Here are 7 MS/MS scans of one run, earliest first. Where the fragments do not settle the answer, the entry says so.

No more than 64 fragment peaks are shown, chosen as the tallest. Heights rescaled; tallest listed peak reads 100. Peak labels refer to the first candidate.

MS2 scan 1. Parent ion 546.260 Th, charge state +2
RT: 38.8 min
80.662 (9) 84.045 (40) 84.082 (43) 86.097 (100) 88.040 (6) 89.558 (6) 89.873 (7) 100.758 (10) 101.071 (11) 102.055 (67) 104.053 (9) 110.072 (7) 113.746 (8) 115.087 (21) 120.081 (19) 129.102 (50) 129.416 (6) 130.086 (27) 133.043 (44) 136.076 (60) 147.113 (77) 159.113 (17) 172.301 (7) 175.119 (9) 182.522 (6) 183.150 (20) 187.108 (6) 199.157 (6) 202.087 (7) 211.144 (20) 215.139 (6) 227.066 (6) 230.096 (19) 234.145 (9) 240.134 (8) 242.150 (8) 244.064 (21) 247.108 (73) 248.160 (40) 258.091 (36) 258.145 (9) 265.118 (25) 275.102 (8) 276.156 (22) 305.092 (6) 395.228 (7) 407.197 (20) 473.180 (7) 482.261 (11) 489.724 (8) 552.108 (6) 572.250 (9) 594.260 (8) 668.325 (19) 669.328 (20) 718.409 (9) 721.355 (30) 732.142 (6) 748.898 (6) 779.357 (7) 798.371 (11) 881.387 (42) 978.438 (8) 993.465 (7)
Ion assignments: none made
Best candidate: none found
Observed mass: 1090.505 Da

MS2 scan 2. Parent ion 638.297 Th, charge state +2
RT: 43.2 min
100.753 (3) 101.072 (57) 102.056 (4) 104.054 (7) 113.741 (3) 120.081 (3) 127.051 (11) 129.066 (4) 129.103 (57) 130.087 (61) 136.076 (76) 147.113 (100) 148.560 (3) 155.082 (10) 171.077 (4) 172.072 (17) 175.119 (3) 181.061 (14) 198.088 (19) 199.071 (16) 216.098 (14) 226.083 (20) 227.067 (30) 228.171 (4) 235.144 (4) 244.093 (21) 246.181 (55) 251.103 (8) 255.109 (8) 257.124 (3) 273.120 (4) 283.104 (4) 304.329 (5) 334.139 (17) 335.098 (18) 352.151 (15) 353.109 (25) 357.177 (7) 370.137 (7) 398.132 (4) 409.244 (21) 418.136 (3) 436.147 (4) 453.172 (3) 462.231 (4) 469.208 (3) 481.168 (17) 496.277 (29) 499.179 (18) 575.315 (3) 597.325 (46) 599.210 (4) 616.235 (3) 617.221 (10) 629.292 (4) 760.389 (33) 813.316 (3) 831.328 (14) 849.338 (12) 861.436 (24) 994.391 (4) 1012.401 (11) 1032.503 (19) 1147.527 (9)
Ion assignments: none made
Best candidate: unidentified
Observed mass: 1274.579 Da

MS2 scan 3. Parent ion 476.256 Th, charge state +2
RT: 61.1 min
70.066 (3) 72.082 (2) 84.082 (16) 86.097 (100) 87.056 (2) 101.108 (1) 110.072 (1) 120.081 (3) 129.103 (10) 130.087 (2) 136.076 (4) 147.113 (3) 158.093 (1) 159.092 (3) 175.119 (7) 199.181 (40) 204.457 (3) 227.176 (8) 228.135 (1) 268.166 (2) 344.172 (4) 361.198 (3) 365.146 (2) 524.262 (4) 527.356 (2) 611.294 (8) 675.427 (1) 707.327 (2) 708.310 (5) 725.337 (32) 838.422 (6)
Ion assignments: none made
Best candidate: unidentified
Observed mass: 950.497 Da

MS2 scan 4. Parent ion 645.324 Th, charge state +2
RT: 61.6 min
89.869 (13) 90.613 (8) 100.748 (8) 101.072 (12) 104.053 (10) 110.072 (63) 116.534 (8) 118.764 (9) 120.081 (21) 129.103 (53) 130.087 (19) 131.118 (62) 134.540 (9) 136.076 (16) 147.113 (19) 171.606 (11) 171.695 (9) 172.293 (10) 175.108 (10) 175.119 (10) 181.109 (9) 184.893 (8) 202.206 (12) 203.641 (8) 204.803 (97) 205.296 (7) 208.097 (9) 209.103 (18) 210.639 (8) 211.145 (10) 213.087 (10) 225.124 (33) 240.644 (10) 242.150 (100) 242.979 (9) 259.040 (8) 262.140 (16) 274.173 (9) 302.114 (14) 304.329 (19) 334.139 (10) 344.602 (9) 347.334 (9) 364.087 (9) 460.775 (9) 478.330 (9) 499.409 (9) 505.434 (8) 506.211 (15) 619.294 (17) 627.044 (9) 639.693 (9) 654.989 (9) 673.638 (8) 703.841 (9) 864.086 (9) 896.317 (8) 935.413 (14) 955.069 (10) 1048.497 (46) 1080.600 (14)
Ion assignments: 101.072 is immonium Q | 129.103 is y1-18 | 130.087 is y1-17 | 147.113 is y1 | 225.124 is b2-17 | 242.150 is b2 | 262.140 is y2 | 506.211 is y4 | 619.294 is y5 | 935.413 is y8 | 1048.497 is y9
Best candidate: LQIGC[+57.0215]VIEDDK
Match confidence: 95%
Molecular formula: C54H92N14O20S
Cleavages seen: 6 of 10
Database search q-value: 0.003
Observed mass: 1288.633 Da

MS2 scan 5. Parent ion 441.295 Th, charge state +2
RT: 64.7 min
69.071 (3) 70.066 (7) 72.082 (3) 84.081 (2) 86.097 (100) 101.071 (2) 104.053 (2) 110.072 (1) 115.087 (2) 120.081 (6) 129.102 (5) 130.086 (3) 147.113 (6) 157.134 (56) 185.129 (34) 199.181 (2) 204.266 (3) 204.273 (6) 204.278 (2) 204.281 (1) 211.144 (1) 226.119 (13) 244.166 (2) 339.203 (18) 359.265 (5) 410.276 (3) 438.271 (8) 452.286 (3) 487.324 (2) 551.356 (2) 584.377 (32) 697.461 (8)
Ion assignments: 70.066 is immonium P | 72.082 is immonium V | 84.081 is immonium K-17 | 86.097 is immonium L/I | 101.071 is immonium Q | 129.102 is y1-18 | 130.086 is y1-17 | 147.113 is y1 | 157.134 is a2 | 185.129 is b2 | 211.144 is internal-IP | 226.119 is internal-PQ | 244.166 is y4^2 | 339.203 is internal-IPQ | 359.265 is y3 | 438.271 is internal-PQLV | 452.286 is internal-IIPQ | 487.324 is y4 | 584.377 is y5 | 697.461 is y6
Best candidate: AIIPQLVK
Match confidence: 85%
Molecular formula: C42H76N10O10
Cleavages seen: 5 of 7
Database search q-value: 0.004
Observed mass: 880.575 Da

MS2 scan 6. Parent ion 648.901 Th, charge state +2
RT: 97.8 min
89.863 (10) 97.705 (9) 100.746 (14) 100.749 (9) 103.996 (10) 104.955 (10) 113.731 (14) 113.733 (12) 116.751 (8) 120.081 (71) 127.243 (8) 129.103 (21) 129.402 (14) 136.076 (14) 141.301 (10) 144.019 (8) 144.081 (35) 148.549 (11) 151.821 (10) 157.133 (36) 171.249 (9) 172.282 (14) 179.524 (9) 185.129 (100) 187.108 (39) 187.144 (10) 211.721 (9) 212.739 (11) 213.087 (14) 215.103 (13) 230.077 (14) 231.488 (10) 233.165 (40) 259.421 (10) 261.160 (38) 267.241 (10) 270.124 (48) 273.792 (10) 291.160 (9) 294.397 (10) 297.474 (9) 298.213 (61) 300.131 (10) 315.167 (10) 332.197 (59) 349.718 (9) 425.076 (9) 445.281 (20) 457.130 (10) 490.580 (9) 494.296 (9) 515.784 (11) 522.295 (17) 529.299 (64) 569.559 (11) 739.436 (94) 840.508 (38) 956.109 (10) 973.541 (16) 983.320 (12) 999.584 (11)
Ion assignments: 120.081 is immonium F | 129.103 is y1-18 | 157.133 is a2 | 185.129 is b2 | 298.213 is b3 | 332.197 is internal-ALF | 445.281 is b4 | 522.295 is internal-PLPDV | 529.299 is y5 | 739.436 is y7 | 999.584 is y9
Best candidate: IALFLPLPDVAK
Match confidence: 75%
Observed mass: 1295.787 Da

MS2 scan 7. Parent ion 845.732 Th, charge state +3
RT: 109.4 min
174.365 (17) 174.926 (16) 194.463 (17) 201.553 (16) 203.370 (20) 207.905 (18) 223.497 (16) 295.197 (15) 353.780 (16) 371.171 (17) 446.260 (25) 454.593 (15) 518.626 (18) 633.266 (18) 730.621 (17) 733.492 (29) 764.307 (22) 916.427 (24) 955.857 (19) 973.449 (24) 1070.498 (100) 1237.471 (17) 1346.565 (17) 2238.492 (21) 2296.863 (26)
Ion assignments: 371.171 is internal-PSW | 446.260 is y4 | 633.266 is internal-PSWFD | 764.307 is b6 | 916.427 is y8 | 973.449 is y9 | 1070.498 is y10
Best candidate: MPSWFDILTLNM[+15.9949]PGPEDEEGIK
Match confidence: 55%
Observed mass: 2534.174 Da

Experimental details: Digested with trypsin. Mass spectrometer used: Q Exactive.